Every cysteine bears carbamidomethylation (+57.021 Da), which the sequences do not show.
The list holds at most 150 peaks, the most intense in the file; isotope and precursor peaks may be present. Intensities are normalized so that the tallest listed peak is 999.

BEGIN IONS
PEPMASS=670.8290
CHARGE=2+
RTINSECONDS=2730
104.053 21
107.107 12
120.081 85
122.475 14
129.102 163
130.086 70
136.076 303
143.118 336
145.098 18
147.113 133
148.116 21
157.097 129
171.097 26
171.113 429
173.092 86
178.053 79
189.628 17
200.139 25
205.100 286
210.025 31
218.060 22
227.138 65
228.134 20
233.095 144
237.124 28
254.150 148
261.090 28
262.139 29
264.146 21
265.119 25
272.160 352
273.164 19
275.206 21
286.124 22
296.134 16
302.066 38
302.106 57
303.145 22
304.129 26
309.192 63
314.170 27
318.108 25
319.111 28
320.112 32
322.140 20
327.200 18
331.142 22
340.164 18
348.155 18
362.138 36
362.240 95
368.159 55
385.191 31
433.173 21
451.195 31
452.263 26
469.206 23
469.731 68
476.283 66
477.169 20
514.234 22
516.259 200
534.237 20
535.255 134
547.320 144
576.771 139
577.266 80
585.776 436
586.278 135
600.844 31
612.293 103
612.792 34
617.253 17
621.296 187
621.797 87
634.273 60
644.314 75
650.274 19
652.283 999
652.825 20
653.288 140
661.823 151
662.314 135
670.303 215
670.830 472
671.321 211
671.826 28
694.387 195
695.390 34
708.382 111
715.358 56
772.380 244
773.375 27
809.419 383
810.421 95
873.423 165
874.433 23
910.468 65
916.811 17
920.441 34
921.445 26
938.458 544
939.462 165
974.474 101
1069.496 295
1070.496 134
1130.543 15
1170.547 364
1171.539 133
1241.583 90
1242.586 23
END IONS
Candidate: VATMEDFANSKK
Confidence: 0.99
Formula: C57H93N15O20S | Intensity explained: 62% | Bond coverage: 11 of 11 | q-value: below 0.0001 | Source protein: Phosphoglucomutase (BSQ49_03095, A0A3Q8C8Z5)
Peak annotations: 104.053 = immonium M | 120.081 = immonium F | 129.102 = y1-H2O | 130.086 = y1-NH3 | 143.118 = a2 | 145.098 = int(AT-CO) | 147.113 = y1 | 148.116 = y1 M+1 | 171.113 = b2 | 173.092 = int(AT) | 205.100 = int(TM-CO) | 233.095 = int(TM) | 254.150 = b3-H2O | 261.090 = int(ME) | 272.160 = b3 | 273.164 = b3 M+1 | 275.206 = y2 | 362.138 = int(TME) | 362.240 = y3 | 385.191 = b4-H2O | 433.173 = int(ATME) | 469.731 = y8 2+ | 476.283 = y4 | 477.169 = int(TMED) | 514.234 = b5-H2O | 535.255 = y9 2+ | 547.320 = y5 | 576.771 = y10-H2O 2+ | 585.776 = y10 2+ | 586.278 = y10 2+ M+1 | 612.293 = y11-H2O 2+ | 612.792 = y11-H2O 2+ M+1 | 621.296 = y11 2+ | 621.797 = y11 2+ M+1 | 661.823 = prec-H2O 2+ | 662.314 = prec-NH3 2+ | 670.830 = prec 2+ | 694.387 = y6 | 695.390 = y6 M+1 | 809.419 = y7 | 810.421 = y7 M+1 | 920.441 = y8-H2O | 921.445 = y8-H2O M+1 | 938.458 = y8 | 939.462 = y8 M+1 | 1069.496 = y9 | 1070.496 = y9 M+1 | 1170.547 = y10 | 1241.583 = y11 | 1242.586 = y11 M+1

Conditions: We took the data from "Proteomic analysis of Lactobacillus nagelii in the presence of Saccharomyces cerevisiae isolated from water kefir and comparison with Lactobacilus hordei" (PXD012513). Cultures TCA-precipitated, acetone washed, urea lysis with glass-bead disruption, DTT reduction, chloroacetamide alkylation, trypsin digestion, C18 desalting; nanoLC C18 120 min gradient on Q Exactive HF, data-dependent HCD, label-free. Sample conditions: organism: Liquorilactobacillus hordei; strain: TMW 1.1822; material: whole culture cells; treatment: none (single culture); time: 10 hour; medium: water kefir medium. The peptides result from digestion with trypsin. Instrument and fragmentation method: Q Exactive HF, HCD.